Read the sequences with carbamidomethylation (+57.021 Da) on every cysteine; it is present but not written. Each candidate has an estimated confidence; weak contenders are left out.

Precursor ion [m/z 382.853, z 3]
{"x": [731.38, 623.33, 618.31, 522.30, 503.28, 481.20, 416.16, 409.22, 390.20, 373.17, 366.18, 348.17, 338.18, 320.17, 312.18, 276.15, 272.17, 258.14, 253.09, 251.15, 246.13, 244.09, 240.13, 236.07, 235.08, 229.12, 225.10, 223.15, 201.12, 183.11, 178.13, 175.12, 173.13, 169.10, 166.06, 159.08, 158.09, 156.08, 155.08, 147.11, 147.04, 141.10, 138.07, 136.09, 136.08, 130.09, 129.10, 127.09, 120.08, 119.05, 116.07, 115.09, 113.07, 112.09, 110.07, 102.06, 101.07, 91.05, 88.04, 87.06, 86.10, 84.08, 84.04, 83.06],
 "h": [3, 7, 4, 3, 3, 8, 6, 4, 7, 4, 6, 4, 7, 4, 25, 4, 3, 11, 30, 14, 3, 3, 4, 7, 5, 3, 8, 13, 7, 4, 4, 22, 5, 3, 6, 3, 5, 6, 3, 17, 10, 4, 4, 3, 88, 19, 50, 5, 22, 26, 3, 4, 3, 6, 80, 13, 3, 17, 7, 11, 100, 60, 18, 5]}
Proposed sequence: YDHIDINEK
Probability correct: 99%
Alternatives: none close
Formula: C50H75N13O18; Share of listed intensity explained: 70%; Bonds covered: 6 of 8; Precursor neutral mass: 1145.537 Da; Order taken from the database: Y1-H3
Identified fragments:
| m/z | ion |
|---|---|
| 86.10 | immonium L/I |
| 136.08 | immonium Y |
| 110.07 | immonium H |
| 84.08 | immonium K-NH3 |
| 129.10 | y1-H2O |
| 253.09 | internal-DH |
| 130.09 | y1-NH3 |
| 84.04 | immonium E-H2O |
| 147.11 | y1 |
| 251.15 | internal-HI |
| 223.15 | internal-HI-CO |
| 102.06 | immonium E |
| 87.06 | immonium N |
| 258.14 | y2-H2O |
| 481.20 | internal-DHID |
| 225.10 | internal-DH-CO |
| 390.20 | y3 |
| 88.04 | immonium D |
| 201.12 | internal-ID-CO |
| 366.18 | internal-DHI |
| 416.16 | b3 |
| 618.31 | y5 |
| 373.17 | y3-NH3 |
| 276.15 | y2 |
| 229.12 | internal-ID |
| 244.09 | internal-NE |
| 503.28 | y4 |
| 731.38 | y6 |

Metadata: Protein digestion was performed with trypsin. Tandem mass spectra were obtained by HCD.